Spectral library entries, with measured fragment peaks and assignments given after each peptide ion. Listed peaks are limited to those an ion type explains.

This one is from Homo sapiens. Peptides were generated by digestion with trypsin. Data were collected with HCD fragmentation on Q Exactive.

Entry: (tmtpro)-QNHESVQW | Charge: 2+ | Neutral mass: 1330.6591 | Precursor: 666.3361
# m/z (Th)  rel_int  assignment
900.449  140  b5
882.437  84  b5-H2O
872.455  40  a5
813.416  158  b4
785.420  46  a4
684.373  265  b3
656.379  171  a3
547.315  925  b2
519.321  99  a2
500.262  44  b6++
491.257  141  b6-H2O++
450.728  699  b5++
441.723  930  b5-H2O++
433.273  284  b1
407.212  1000  b4++
405.278  58  a1
398.699  122  b4-NH3++
398.206  56  b4-H2O++
381.151  35  int NHE
333.155  37  y2
316.129  245  y2-NH3
315.144  428  y2-H2O
305.213  63  tag ion
267.108  60  int HE
252.109  57  int NH
249.097  39  int HE-H2O
228.134  66  int VQ
224.114  48  int NH-CO
205.097  103  y1
187.107  46  int SV
159.113  106  int SV-CO
159.091  83  immonium W
110.071  888  immonium H
102.055  82  immonium E
101.071  112  immonium Q
Assignment confidence: high

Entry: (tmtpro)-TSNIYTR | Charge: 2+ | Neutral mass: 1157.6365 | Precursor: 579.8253
# m/z (Th)  rel_int  assignment
883.487  101  b5
753.390  126  y6
720.420  403  b4
692.426  215  a4
666.357  91  y5
649.329  110  y5-NH3
607.337  907  b3
589.326  71  b3-H2O
552.312  98  y4
493.293  59  b2
475.283  65  b2-H2O
439.229  166  y3
422.203  192  y3-NH3
406.262  162  b1
315.166  144  int SNI
305.214  101  tag ion
276.167  152  y2
259.140  294  y2-NH3
175.119  1000  y1
158.092  213  y1-NH3
136.076  645  immonium Y
112.087  151  immonium R-NH3
Assignment confidence: high

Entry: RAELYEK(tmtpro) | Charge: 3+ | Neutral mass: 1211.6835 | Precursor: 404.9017
# m/z (Th)  rel_int  assignment
633.335  68  b5
605.340  158  a5
580.362  94  y2
562.352  58  y2-H2O
470.272  294  b4
453.244  14  b4-NH3
452.260  11  b4-H2O
451.320  276  y1
442.277  267  a4
357.188  544  b3
340.162  44  b3-NH3
339.178  20  b3-H2O
329.193  168  a3
305.214  144  tag ion
281.679  15  y2-H2O++
228.145  66  b2
226.164  28  y1++
211.119  42  b2-NH3
200.150  16  a2
136.076  1000  immonium Y
112.087  30  immonium R-NH3
102.055  137  immonium E
Assignment confidence: high

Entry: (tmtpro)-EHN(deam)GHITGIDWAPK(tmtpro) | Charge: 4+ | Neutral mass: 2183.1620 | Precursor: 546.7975
# m/z (Th)  rel_int  assignment
880.423  113  b5
852.428  39  a5
743.364  154  b4
715.368  32  a4
690.347  248  b10++
686.342  173  b3
681.342  46  b10-H2O++
632.834  50  b9++
576.291  315  b8++
571.315  193  b2
567.286  152  b8-H2O++
543.321  53  a2
538.776  156  b7-H2O++
497.257  157  b6++
488.251  31  b6-H2O++
451.320  839  y1
440.715  855  b5++
434.257  237  b1
431.710  105  b5-H2O++
423.199  28  int N(deam)GHI
406.262  34  a1
387.187  52  int TGID
384.530  33  b8+++
343.675  29  b3++
310.114  62  int HN(deam)G
308.171  37  int GHI
305.214  172  tag ion
274.690  666  y2++
272.160  38  int ITG
251.150  28  int HI
223.155  30  int HI-CO
195.087  59  int GH
167.093  56  int GH-CO
159.092  1000  immonium W
110.072  346  immonium H
Assignment confidence: high